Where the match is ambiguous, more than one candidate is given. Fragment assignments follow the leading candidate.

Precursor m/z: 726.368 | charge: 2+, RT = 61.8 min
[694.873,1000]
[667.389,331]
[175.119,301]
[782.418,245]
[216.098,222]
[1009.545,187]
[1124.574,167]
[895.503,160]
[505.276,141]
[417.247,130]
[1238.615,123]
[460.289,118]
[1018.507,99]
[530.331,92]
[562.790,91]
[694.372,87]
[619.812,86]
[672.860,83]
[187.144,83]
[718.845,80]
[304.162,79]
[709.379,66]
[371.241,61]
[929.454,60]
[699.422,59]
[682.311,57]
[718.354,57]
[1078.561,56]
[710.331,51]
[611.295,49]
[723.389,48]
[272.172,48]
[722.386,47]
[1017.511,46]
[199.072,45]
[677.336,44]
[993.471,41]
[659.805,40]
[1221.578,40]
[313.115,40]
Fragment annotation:
175.12	y1
460.29	y4
722.39	y6
371.24	b3
187.14	a2
694.37	precursor-64^2+
Assignment: TIRPM(ox)DFDTIAR, probable, 90%
PTMs: oxidation on M5
Calculated mass: 1450.7238 Da
Bond coverage: 4 of 11
Protein: Pyruvate dehydrogenase E1 component subunit beta (733134, A0A8R2GB13)
Protein's organism: Bombyx mori
Observed mass: 1450.721 Da
Stretches of unproven order: T1-R3, P4-D6, F7-D8, T9-A11

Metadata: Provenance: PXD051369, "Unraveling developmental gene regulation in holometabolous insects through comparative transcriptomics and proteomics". Sampled organism(s): Bombyx mori. The digest was prepared with trypsin. Setup: Orbitrap Exploris 480, HCD.